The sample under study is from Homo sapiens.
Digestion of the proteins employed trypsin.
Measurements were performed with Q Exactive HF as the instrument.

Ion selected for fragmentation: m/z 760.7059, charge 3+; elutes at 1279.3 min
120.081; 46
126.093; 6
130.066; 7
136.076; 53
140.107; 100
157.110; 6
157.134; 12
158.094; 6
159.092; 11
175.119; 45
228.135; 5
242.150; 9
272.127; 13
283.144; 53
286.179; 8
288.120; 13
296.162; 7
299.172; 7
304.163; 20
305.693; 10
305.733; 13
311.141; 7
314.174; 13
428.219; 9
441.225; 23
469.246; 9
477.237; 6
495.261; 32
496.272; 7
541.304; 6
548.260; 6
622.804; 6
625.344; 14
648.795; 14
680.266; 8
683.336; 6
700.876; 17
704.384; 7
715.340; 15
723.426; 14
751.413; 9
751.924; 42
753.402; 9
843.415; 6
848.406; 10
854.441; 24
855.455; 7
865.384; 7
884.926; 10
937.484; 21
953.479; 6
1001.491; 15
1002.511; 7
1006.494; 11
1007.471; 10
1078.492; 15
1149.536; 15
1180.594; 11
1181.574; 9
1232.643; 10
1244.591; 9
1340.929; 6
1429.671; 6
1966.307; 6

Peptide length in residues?
The peptide is 17 residues long.

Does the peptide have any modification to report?
Yes, it is modified: propionylation on K3, oxidation on M11 and propionylation on K14.

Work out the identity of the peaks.
120.081 [immonium F] | 136.076 [immonium Y] | 157.110 [y1-H2O] | 158.094 [y1-NH3] | 159.092 [immonium W] | 175.119 [y1] | 228.135 [NL internal] | 283.144 [a2] | 286.179 [K(prop)E-CO internal] | 296.162 [K(prop)E-H2O internal] | 299.172 [LGQ internal] | 304.163 [y2] | 311.141 [b2] | 314.174 [K(prop)E internal] | 428.219 [K(prop)EN internal] | 441.225 [y3] | 477.237 [YK(prop)E internal] | 495.261 [b3] | 541.304 [K(prop)ENL internal] | 622.804 [y9^2+] | 625.344 [y4] | 683.336 [y11-CH4SO^2+] | 715.340 [y11^2+] | 753.402 [y5] | 854.441 [y6] | 937.484 [y7-CH4SO] | 1001.491 [y7] | 1180.594 [y9-CH4SO] | 1244.591 [y9] | 1429.671 [y11]

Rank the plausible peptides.
FYK(prop)ENLGQGWM(ox)TQK(prop)HER 0.90

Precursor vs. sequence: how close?
theoretical_mz=760.7004; error=+7.2 ppm.

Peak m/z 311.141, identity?
m/z 311.141 corresponds to b2, i.e. the first 2 residues (FY), charge 1+.

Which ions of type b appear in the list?
b2 and b3.

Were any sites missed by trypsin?
It has none.